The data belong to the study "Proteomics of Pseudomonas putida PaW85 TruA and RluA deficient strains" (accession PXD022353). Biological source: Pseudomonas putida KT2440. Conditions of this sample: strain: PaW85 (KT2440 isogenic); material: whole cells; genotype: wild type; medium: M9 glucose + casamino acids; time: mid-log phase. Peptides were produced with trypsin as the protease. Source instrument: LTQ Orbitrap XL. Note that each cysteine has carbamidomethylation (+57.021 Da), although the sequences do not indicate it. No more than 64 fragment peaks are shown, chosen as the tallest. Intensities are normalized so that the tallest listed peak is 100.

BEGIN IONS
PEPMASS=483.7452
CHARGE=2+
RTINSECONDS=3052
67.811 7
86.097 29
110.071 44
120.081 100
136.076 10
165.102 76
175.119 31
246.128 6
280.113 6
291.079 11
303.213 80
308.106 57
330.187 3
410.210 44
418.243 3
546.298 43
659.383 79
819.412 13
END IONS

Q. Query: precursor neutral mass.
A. (m/z − 1.00728) × 2 = 965.476 Da.

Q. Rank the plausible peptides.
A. FCIQDKR (99%)

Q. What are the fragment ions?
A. 86.097 immonium L/I, 120.081 immonium F, 175.119 y(1), 280.113 a(2), 303.213 y(2), 308.106 b(2), 410.210 y(6)^2, 418.243 y(3), 546.298 y(4), 659.383 y(5), 819.412 y(6)

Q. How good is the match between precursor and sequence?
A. Referenced to the computed m/z of 483.7449, the error is +0.6 ppm.

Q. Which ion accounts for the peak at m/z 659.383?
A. m/z 659.383 is identified as y(5), representing the last 5 residues (IQDKR), charge 1+.

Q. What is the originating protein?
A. Protein OrfX2/OrfX3/P47 domain-containing protein (PP_2006, Q88LC9), residues 533 to 539.

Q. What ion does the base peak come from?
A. Ion: immonium F. m/z: 120.081. Corresponds to the immonium ion of phenylalanine.